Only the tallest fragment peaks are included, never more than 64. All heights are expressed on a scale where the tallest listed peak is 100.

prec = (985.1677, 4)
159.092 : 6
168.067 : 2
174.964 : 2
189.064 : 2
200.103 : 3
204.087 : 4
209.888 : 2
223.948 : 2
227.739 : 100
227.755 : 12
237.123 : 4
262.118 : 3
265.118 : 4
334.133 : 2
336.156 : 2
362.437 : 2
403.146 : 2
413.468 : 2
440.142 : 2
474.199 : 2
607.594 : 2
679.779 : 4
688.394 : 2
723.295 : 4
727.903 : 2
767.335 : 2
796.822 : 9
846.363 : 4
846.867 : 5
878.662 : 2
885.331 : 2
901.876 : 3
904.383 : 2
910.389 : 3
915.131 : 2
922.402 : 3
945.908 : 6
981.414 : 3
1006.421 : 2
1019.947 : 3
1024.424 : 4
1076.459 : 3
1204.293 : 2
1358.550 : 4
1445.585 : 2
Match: TYAQSQGWWTGEDEFNFAQVFSPADDHLDC[+57.0215]C[+57.0215]AGK
Match probability: 90%
Other possibilities: -
Calculated monoisotopic mass: 3936.6421 Da | Precursor mass error: -0.1 ppm | Bonds covered: 10 of 33 | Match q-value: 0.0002 | Observed mass: 3936.642 Da
Identified fragments:
159.092 : 6 <immonium W>
168.067 : 2 <none>
174.964 : 2 <none>
189.064 : 2 <none>
200.103 : 3 <none>
204.087 : 4 <none>
209.888 : 2 <none>
223.948 : 2 <none>
227.739 : 100 <none>
227.755 : 12 <none>
237.123 : 4 <a2>
262.118 : 3 <none>
265.118 : 4 <b2>
334.133 : 2 <none>
336.156 : 2 <b3>
362.437 : 2 <none>
403.146 : 2 <internal TGED>
413.468 : 2 <none>
440.142 : 2 <none>
474.199 : 2 <internal WTGE>
607.594 : 2 <none>
679.779 : 4 <y12 2+>
688.394 : 2 <none>
723.295 : 4 <y13 2+>
727.903 : 2 <none>
767.335 : 2 <none>
796.822 : 9 <y14 2+>
846.363 : 4 <y15 2+>
846.867 : 5 <y15 2+ iso1>
878.662 : 2 <none>
885.331 : 2 <none>
901.876 : 3 <y16-NH3 2+>
904.383 : 2 <b8-H2O>
910.389 : 3 <y16 2+>
915.131 : 2 <none>
922.402 : 3 <b8>
945.908 : 6 <y17 2+>
981.414 : 3 <none>
1006.421 : 2 <none>
1019.947 : 3 <none>
1024.424 : 4 <none>
1076.459 : 3 <y19 2+>
1204.293 : 2 <none>
1358.550 : 4 <y12>
1445.585 : 2 <y13>

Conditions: Digestion enzyme: trypsin. Fragmentation | HCD.